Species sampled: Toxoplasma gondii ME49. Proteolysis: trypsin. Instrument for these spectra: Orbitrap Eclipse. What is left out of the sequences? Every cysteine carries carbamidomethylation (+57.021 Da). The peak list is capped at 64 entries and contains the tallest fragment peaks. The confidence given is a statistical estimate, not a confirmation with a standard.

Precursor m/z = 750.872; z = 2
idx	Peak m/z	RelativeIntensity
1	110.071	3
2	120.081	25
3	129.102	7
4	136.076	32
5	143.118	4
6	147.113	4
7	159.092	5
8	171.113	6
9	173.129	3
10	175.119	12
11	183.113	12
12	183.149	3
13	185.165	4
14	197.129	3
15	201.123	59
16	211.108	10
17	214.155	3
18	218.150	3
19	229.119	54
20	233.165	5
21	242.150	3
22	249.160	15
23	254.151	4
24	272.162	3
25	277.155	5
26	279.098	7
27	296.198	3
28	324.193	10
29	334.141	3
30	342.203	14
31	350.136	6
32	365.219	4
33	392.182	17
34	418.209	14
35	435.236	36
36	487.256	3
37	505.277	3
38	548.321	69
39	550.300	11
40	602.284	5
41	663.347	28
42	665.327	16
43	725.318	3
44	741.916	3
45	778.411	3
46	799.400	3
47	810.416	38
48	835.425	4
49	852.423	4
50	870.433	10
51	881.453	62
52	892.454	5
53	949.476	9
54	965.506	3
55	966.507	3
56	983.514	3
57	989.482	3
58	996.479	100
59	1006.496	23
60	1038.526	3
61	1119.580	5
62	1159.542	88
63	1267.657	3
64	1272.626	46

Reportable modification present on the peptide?
No, nothing to report.

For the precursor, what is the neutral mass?
In daltons, 1499.729, from (m/z − 1.00728) × 2.

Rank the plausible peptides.
EVLYDAFDLPYR
Conf.: confident
Other contenders: none found

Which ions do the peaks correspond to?
175.119 = y_1+, 435.236 = y_3+, 548.321 = y_4+, 663.347 = y_5+, 810.416 = y_6+, 881.453 = y_7+, 996.479 = y_8+, 1159.542 = y_9+, 1272.626 = y_10+, 229.119 = b_2+, 342.203 = b_3+, 418.209 = y_3-NH3+, 211.108 = b_2-H2O+, 324.193 = b_3-H2O+, 487.256 = b_4-H2O+, 602.284 = b_5-H2O+, 201.123 = a_2+, 249.160 = int. LY-CO, 277.155 = int. LY, 279.098 = int. YD, 334.141 = int. DAF, 350.136 = int. YDA, 392.182 = int. LYD, 120.081 = imm. F, 136.076 = imm. Y